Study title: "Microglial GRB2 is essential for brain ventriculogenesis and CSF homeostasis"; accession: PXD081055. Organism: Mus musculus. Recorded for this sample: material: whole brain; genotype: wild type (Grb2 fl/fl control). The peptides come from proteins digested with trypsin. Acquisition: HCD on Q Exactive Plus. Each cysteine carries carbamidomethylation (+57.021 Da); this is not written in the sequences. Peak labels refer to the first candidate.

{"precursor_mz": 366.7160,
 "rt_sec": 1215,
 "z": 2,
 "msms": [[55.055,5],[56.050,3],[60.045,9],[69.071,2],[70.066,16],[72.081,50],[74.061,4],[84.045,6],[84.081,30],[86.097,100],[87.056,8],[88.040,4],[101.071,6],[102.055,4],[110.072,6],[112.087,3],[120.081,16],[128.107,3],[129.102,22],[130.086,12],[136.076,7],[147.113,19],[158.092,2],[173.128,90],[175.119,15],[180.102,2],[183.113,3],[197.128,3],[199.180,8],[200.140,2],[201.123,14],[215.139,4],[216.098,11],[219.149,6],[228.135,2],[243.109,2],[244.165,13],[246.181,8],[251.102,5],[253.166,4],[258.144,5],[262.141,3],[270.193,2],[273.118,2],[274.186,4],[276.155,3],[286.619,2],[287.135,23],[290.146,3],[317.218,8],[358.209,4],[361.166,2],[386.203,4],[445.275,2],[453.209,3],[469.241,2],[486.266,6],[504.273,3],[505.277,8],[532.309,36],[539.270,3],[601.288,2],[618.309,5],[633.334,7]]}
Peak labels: 147.113 (y(1) +K); 532.309 (y(5)); 201.123 (b(2) +SI); 258.144 (b(3) +G); 386.203 (b(4) +Q); 129.102 (y(1)-H2O); 130.086 (y(1)-NH3); 183.113 (b(2)-H2O); 60.045 (a(1)); 173.128 (a(2)); 358.209 (a(4)); 216.098 (internal QS); 273.118 (internal GQS); 84.045 (Imm-Q-NH3); 84.081 (Imm-K-NH3); 86.097 (Imm-L/I); 101.071 (Imm-Q)
Sequence: SIGQSLK 80%
Observed mass: 731.417 Da